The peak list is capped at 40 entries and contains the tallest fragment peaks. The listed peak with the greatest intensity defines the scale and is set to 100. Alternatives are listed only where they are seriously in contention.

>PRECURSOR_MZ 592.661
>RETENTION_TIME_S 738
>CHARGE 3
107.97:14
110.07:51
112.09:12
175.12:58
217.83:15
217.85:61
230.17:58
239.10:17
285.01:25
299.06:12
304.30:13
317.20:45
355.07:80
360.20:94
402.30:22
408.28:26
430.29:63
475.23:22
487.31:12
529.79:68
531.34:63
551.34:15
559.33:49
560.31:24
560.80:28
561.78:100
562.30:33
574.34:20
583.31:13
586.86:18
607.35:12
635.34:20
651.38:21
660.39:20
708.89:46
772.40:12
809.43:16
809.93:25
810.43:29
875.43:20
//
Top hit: [TMT6plex]-K[TMT6plex]VEASQAEN[Deamidated]GQR [99%]
Mods: a TMT 6/10/11-plex tag on the N-terminus, a TMT 6/10/11-plex tag on K1 and deamidation on N9
Organism: Rattus norvegicus
Measured neutral mass: 1774.961 Da
Order not fixed by the main ion series: K1-E3, A4-S5, G10-Q11
Peak annotations:
360.20,y3
175.12,y1
230.17,whole tag
708.89,b9++
408.28,b3++
475.23,y4
651.38,b8++
586.86,b7++
551.34,b6++
487.31,b5++
112.09,immonium R-NH3

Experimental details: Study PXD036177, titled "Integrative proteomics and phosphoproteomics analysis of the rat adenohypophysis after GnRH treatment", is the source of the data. Species sampled: Rattus norvegicus. Conditions of this sample: material: adenohypophysis; multiplexed conditions: negative control and GnRH (gonadorelin) treated. Digestion of the proteins employed trypsin. MS/MS on Q Exactive HF, fragmentation by HCD.